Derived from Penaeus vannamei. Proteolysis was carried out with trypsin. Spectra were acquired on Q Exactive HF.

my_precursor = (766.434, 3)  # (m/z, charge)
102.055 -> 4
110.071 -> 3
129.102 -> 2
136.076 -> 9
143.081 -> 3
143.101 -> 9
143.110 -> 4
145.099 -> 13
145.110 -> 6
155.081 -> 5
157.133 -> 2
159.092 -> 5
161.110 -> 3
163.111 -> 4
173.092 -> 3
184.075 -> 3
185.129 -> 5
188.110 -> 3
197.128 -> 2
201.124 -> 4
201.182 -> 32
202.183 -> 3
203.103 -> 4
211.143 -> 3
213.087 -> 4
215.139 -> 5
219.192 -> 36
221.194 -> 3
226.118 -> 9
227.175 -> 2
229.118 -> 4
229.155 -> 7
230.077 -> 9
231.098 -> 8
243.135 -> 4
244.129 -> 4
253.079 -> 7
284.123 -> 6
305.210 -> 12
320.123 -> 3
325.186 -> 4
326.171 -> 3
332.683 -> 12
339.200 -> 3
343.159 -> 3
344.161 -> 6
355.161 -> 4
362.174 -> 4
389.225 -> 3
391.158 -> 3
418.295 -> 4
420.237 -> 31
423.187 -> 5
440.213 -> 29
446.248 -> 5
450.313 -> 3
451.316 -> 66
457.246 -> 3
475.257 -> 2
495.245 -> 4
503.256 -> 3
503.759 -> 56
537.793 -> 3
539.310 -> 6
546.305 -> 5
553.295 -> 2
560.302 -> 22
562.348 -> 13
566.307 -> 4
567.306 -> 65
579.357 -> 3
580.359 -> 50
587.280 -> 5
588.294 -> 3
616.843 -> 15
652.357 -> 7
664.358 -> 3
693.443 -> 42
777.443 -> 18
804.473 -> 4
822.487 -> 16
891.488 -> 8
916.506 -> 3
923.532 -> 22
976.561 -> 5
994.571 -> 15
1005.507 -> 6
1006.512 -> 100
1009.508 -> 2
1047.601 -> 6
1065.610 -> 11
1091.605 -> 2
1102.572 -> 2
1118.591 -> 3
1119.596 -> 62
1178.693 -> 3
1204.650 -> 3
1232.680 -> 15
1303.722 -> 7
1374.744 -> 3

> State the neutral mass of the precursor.
It is 2296.280 Da, since (m/z − 1.00728) × 3 gives that value.

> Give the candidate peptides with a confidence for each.
(+304.21)-DFPLNDLLAATELEK(+304.21) (0.99)

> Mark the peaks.
| m/z | ion |
|---|---|
| 451.316 | y1 |
| 580.359 | y2 |
| 693.443 | y3 |
| 822.487 | y4 |
| 923.532 | y5 |
| 994.571 | y6 |
| 1065.610 | y7 |
| 1178.693 | y8 |
| 420.237 | b1 |
| 567.306 | b2 |
| 664.358 | b3 |
| 777.443 | b4 |
| 891.488 | b5 |
| 1006.512 | b6 |
| 1119.596 | b7 |
| 1232.680 | b8 |
| 1303.722 | b9 |
| 1374.744 | b10 |
| 562.348 | y2-H2O |
| 804.473 | y4-H2O |
| 976.561 | y6-H2O |
| 1047.601 | y7-H2O |
| 1102.572 | b7-NH3 |
| 539.310 | a2 |
| 1091.605 | a7 |
| 143.081 | int. AA |
| 145.099 | int. AT-CO |
| 155.081 | int. AT-H2O |
| 157.133 | int. LA-CO |
| 173.092 | int. AT |
| 185.129 | int. LA |
| 201.124 | int. DL-CO |
| 203.103 | int. TE-CO |
| 211.143 | int. PL |
| 213.087 | int. TE-H2O |
| 215.139 | int. EL-CO |
| 226.118 | int. AAT-H2O |
| 227.175 | int. LL |
| 229.118 | int. DL |
| 230.077 | int. ND |
| 231.098 | int. TE |
| 243.135 | int. EL |
| 244.129 | int. AAT |
| 325.186 | int. PLN |
| 343.159 | int. LND |
| 440.213 | int. PLND |
| 553.295 | int. PLNDL |
| 102.055 | immonium E |
| 305.210 | intact tag |